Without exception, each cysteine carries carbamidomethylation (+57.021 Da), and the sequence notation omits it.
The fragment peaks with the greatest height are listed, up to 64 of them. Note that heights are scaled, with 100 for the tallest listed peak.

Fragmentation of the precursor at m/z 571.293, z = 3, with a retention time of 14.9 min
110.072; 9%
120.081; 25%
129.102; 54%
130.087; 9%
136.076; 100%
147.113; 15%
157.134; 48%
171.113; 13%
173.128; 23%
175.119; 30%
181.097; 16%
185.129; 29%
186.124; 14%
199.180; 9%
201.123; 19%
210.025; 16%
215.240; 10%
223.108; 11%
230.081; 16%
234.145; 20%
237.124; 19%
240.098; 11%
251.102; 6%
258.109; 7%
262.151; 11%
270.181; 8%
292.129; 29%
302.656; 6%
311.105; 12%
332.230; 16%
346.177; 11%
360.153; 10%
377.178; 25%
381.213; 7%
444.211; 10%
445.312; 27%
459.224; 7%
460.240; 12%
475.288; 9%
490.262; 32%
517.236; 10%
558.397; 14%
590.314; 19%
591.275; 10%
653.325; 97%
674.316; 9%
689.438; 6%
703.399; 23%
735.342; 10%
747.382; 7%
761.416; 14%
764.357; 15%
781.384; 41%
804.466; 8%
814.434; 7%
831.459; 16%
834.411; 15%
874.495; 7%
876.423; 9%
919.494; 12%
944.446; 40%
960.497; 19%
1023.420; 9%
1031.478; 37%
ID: KEADFTTDDMILGKK
Probability correct: 0.90
Modifications: none
Chemical formula: C74H122N18O26S
Calculated monoisotopic mass: 1710.8498 Da
Bond coverage: 9 of 14
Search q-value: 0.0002
Protein's organism: Brachypodium distachyon
Measured neutral mass: 1710.857 Da
Order not shown by the fragments: K1-D4, G13-K14
Annotated peaks: y1 147.11, y3 332.23, y4 445.31, y5 558.40, y6 689.44, y7 804.47, y8 919.49, b4 444.21, b5 591.28, b9 1023.42, y1-H2O 129.10, y1-NH3 130.09, b6-H2O 674.32, imm. F 120.08

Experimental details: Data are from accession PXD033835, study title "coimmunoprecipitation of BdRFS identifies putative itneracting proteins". Organism: Brachypodium distachyon. Peptides were generated by digestion with trypsin. Spectra from Q Exactive HF, fragmentation method HCD.